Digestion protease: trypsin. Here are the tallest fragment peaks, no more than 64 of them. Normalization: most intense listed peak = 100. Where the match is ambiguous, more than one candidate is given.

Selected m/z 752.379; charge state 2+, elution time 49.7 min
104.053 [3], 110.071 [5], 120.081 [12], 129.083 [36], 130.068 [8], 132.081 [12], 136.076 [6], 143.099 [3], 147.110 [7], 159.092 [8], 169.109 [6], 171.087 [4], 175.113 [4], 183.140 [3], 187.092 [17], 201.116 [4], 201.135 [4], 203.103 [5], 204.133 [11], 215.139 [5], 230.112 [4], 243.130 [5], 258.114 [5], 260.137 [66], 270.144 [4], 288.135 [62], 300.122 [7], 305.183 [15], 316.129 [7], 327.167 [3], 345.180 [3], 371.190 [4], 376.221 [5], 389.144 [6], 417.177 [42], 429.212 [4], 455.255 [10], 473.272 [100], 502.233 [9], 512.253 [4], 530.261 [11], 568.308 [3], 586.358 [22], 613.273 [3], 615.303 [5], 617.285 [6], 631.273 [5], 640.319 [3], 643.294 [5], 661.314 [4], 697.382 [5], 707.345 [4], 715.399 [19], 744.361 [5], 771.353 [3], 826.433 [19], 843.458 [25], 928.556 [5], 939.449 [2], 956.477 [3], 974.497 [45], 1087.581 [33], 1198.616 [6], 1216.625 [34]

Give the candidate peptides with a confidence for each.
- TWELMQELPATGK: secure

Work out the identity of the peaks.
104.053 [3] immonium M, 110.071 [5] ?, 120.081 [12] ?, 129.083 [36] ?, 130.068 [8] ?, 132.081 [12] ?, 136.076 [6] ?, 143.099 [3] ?, 147.110 [7] ?, 159.092 [8] immonium W, 169.109 [6] ?, 171.087 [4] ?, 175.113 [4] ?, 183.140 [3] ?, 187.092 [17] ?, 201.116 [4] ?, 201.135 [4] ?, 203.103 [5] ?, 204.133 [11] y2, 215.139 [5] ?, 230.112 [4] int ATG, 243.130 [5] ?, 258.114 [5] ?, 260.137 [66] a2, 270.144 [4] int PAT, 288.135 [62] b2, 300.122 [7] ?, 305.183 [15] y3, 316.129 [7] int WE, 327.167 [3] int PATG, 345.180 [3] ?, 371.190 [4] int QEL, 376.221 [5] y4, 389.144 [6] ?, 417.177 [42] b3, 429.212 [4] int WEL, 455.255 [10] ?, 473.272 [100] y5, 502.233 [9] int ELMQ, 512.253 [4] b4-H2O, 530.261 [11] b4, 568.308 [3] ?, 586.358 [22] y6, 613.273 [3] ?, 615.303 [5] ?, 617.285 [6] ?, 631.273 [5] ?, 640.319 [3] ?, 643.294 [5] b5-H2O, 661.314 [4] ?, 697.382 [5] y7-H2O, 707.345 [4] ?, 715.399 [19] y7, 744.361 [5] ?, 771.353 [3] b6-H2O, 826.433 [19] y8-NH3, 843.458 [25] y8, 928.556 [5] ?, 939.449 [2] ?, 956.477 [3] ?, 974.497 [45] y9, 1087.581 [33] y10, 1198.616 [6] y11-H2O, 1216.625 [34] y11

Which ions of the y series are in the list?
y2, y3, y4, y5, y6, y7, y8, y9, y10 and y11.

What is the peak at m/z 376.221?
m/z 376.221 = y4; the last 4 residues (ATGK), charge 1+.

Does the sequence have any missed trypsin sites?
No, none.